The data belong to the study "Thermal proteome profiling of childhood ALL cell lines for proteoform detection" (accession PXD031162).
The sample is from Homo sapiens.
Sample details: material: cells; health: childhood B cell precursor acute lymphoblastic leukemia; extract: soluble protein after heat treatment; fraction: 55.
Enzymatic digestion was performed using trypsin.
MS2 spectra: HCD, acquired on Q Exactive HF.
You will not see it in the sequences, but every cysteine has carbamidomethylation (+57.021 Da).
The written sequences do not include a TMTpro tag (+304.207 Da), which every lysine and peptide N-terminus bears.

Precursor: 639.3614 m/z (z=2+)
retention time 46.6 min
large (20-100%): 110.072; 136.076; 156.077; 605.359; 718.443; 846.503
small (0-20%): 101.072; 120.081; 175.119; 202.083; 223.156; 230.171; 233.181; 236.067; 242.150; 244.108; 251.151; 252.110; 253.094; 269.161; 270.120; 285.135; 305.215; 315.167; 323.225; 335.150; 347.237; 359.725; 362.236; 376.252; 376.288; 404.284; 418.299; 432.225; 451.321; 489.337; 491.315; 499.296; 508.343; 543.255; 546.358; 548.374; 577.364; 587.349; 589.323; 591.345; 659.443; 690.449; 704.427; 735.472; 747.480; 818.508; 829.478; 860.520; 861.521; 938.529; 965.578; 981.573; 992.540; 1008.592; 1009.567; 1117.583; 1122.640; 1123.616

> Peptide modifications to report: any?
The answer is no.

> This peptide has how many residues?
It contains 8 residues.

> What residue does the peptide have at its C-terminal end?
H (histidine).

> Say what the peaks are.
156.077 = y1 +H | 269.161 = y2 +L | 432.225 = y3 +Y | 404.284 = b1 +V | 491.315 = b2 +S | 605.359 = b3 +N | 718.443 = b4 +L | 846.503 = b5 +Q | 1009.567 = b6 +Y | 1122.640 = b7 +L | 251.151 = y2-H2O | 543.255 = y4-NH3 | 587.349 = b3-H2O | 829.478 = b5-NH3 | 992.540 = b6-NH3 | 376.288 = a1 | 577.364 = a3 | 690.449 = a4 | 818.508 = a5 | 981.573 = a6 | 202.083 = int(SN) | 242.150 = int(LQ) | 315.167 = int(SNL) | 101.072 = immonium Q | 110.072 = immonium H | 136.076 = immonium Y | 305.215 = cleaved tag

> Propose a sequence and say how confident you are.
1. VSNLQYLH - near certain